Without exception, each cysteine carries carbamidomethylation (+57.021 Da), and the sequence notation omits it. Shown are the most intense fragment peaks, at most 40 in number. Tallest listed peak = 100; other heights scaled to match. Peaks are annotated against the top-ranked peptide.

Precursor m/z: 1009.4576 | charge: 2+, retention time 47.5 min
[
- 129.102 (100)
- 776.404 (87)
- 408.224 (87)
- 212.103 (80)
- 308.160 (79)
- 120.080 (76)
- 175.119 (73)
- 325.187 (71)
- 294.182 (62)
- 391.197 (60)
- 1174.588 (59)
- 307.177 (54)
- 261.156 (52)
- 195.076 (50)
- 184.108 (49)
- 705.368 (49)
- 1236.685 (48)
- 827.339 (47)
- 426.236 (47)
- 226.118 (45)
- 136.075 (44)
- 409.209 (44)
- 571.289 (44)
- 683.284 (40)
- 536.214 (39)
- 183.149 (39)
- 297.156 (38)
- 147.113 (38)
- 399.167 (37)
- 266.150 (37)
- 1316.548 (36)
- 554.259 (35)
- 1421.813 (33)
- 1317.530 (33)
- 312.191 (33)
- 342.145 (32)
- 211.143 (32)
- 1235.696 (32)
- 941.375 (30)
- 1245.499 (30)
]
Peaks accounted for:
  147.11 y1 +K
  261.16 y2 +N
  536.21 y4 +CD
  683.28 y5 +F
  827.34 y7 +GS
  941.38 y8 +N
  1245.50 y10 +NW(kyn)
  1316.55 y11 +A
  212.10 b2 +NP
  325.19 b3 +L
  426.24 b4 +T
  129.10 y1-H2O
  195.08 b2-NH3
  307.18 b3-H2O
  308.16 b3-NH3
  408.22 b4-H2O
  409.21 b4-NH3
  571.29 b5-H2O
  184.11 a2
  183.15 internal PL-CO
  211.14 internal PL
  294.18 internal PLT-H2O
  312.19 internal PLT
  120.08 Imm-F
  136.08 Imm-Y
Peptide candidates:
  NPLTYIANW(kyn)NGSFCDNK	fairly high
PTMs: oxidation to kynurenine on W9
Chemical formula: C88H128N24O29S
Theoretical neutral mass: 2016.9000 Da
Error: +0.3 ppm
Explained intensity: 65%
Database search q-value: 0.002
Precursor neutral mass: 2016.901 Da
Order taken from the database: N1-P2, Y5-I6, N8-W9, G11-S12, C14-D15

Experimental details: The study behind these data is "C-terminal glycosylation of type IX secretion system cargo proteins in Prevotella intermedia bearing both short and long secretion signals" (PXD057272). Sample origin: Prevotella intermedia ATCC 25611 = DSM 20706. Sample details: strain: ATCC 25611; medium: brain-heart infusion and tryptic soy broth with hemin, vitamin K and cysteine; time: 24 h growth. The digesting enzyme was trypsin. The data come from Orbitrap Fusion Lumos.